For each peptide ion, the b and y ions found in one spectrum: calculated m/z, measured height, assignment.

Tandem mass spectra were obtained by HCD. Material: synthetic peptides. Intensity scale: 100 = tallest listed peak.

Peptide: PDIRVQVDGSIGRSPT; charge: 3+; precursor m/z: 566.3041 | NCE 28
120.066	12 y_1
213.087	18 b_2
217.118	56 y_2
315.682	14 y_6++
355.203	58 b_6++
359.198	4 y_7++
387.709	2 y_8++
404.737	24 b_7++
460.251	4 y_4
462.251	64 b_8++
482.272	6 b_4
490.762	16 b_9++
517.273	100 y_5
534.278	18 b_10++
581.341	4 b_5
590.820	4 b_11++
630.357	38 y_6
686.371	10 y_13++
697.381	4 b_13++
709.399	26 b_6
717.389	20 y_7
740.897	12 b_14++
742.913	32 y_14++
774.410	46 y_8
789.423	2 b_15++
800.426	58 y_15++
808.468	10 b_7
889.437	36 y_9
923.495	8 b_8
980.516	8 b_9
988.506	6 y_10
1067.548	12 b_10

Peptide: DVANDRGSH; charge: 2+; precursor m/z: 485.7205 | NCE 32
156.077	86 y_1
215.103	38 b_2
243.109	7 y_2
286.140	5 b_3
300.130	4 y_3
378.673	34 y_7++
408.186	17 b_8++
428.207	8 y_8++
456.231	11 y_4
571.258	12 y_5
685.301	32 y_6
756.338	100 y_7

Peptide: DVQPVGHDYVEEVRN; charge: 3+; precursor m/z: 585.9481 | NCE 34
133.061	14 y_1
215.103	62 b_2
289.162	14 y_2
343.161	18 b_3
388.230	41 y_3
440.214	2 b_4
506.230	15 b_9++
517.273	30 y_4
580.770	26 y_9++
596.304	3 b_6
609.281	39 y_10++
646.315	51 y_5
658.815	14 y_11++
707.341	100 y_12++
745.384	25 y_6
848.390	2 b_8
908.447	23 y_7
1011.453	2 b_9
1023.474	27 y_8
1160.533	4 y_9
1217.555	10 y_10
1316.623	2 y_11

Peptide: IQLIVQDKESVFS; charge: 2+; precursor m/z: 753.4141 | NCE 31
242.150	100 b_2
253.118	38 y_2
355.234	70 b_3
468.318	15 b_4
534.308	1 b_9++
567.386	5 b_5
577.824	4 b_10++
696.356	5 y_6
810.472	2 b_7
811.383	7 y_7
939.442	9 y_8
1038.510	22 y_9
1067.609	4 b_9
1151.594	9 y_10
1154.642	8 b_10
1253.710	7 b_11
1264.678	10 y_11

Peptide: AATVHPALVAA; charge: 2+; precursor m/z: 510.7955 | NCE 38
143.081	14 b_2
161.092	100 y_2
244.129	5 b_3
260.160	2 y_3
324.677	4 b_7++
343.198	5 b_4
480.257	77 b_5
541.334	2 y_6
577.309	8 b_6
648.346	42 b_7
761.430	87 b_8
860.499	34 b_9
931.536	2 b_10